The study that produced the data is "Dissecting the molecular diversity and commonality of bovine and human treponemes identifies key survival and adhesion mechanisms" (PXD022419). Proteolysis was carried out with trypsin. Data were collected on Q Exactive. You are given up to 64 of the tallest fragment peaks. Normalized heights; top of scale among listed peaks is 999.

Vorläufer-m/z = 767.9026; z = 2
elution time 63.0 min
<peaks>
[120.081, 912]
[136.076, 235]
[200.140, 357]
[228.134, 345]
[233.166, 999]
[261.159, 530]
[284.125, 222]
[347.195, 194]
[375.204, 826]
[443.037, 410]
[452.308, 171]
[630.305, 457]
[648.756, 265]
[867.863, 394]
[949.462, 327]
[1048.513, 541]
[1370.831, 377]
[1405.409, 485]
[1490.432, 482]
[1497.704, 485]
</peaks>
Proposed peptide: IFNIVGFNPADAEK (0.90)
Modified residues: none; Elemental formula: C71H107N17O21; Theoretical neutral mass: 1533.7827 Da; Precursor error: +5.1 ppm; Matched intensity: 54%; Backbone bonds with an ion: 4 of 13; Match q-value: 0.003; Protein match: Aspartate--tRNA(Asp/Asn) ligase (aspS, A0AA87TEY6); Order not fixed by the main ion series: I1-F2, I4-N8, P9-D11, A12-K14
Peak annotations:
  347.195 y3
  630.305 y6
  261.159 b2
  375.204 b3
  233.166 a2
  200.140 internal-NI-CO
  228.134 internal-NI
  284.125 internal-PAD
  120.081 imm F